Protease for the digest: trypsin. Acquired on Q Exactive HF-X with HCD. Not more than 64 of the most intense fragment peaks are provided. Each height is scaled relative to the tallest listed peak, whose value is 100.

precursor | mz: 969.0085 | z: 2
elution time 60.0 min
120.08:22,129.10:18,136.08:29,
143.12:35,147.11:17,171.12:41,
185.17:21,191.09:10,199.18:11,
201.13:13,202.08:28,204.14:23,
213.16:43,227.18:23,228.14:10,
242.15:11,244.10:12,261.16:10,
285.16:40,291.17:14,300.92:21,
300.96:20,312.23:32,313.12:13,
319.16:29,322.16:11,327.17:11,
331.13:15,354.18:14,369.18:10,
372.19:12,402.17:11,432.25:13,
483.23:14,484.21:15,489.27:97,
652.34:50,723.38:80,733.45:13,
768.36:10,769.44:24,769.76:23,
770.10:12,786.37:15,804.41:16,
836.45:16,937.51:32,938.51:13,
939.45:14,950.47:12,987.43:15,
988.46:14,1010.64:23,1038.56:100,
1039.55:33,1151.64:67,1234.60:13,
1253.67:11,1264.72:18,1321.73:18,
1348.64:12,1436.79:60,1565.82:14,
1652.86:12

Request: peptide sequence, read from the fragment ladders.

The precursor ion at m/z 969.0085 carries charge 2+, so its neutral mass is 1936.002 Da.

The y ladder begins at 19.018 (water plus a proton) and is read from the C-terminus:
y1 147.11: +128.09 = K
y2 204.14: +57.03 = G
y3 319.16: +115.02 = D
y4 432.25: +113.09 = L/I
y5 489.27: +57.02 = G
y6 652.34: +163.07 = Y
y7 723.38: +71.04 = A
y9 937.51: +214.13 = a gap that could be L/I + T
y10 1038.56: +101.05 = T
y11 1151.64: +113.08 = L/I
y12 1264.72: +113.08 = L/I
y14 1436.79: +172.07 = a gap that could be A + T
y15 1565.82: +129.03 = E
y16 1652.86: +87.04 = S
Whole peptide (MH+) minus the last y ion: 284.15 = a gap that could be Q + R

The b ions, taken from the N-terminus, build up from a proton (1.007):
b2 171.12: +170.11 = a gap that could be A + V, or G + L/I
b3 285.16: +114.04 = N
b4 372.19: +87.03 = S
b? 786.37: +414.18 = a gap of unknown composition

These steps get as far as {170.11}NSE{172.07}LLT{214.13}AYGLDGK, leaving the gaps open. Leu and Ile weigh the same, so both are written L.

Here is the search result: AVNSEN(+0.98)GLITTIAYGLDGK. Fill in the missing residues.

170.11 = AV (calculated 170.106)
172.07 = N(+0.98)G (calculated 172.048)
214.13 = TI (calculated 214.132)
Total: 1935.979 Da calculated, 1936.002 Da from the precursor.

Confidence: 0.99
Peak labels: [(147.11, "y1"), (204.14, "y2"), (319.16, "y3"), (432.25, "y4"), (489.27, "y5"), (652.34, "y6"), (723.38, "y7"), (937.51, "y9"), (1038.56, "y10"), (1151.64, "y11"), (1264.72, "y12"), (1436.79, "y14"), (1565.82, "y15"), (1652.86, "y16"), (171.12, "b2"), (285.16, "b3"), (372.19, "b4"), (786.37, "b8"), (129.10, "y1-H2O"), (354.18, "b4-H2O"), (483.23, "b5-H2O"), (484.21, "b5-NH3"), (768.36, "b8-H2O"), (143.12, "a2"), (199.18, "int. LI-CO"), (202.08, "int. NS"), (227.18, "int. LI"), (313.12, "int. NSE-H2O"), (331.13, "int. NSE"), (136.08, "imm(Y)")]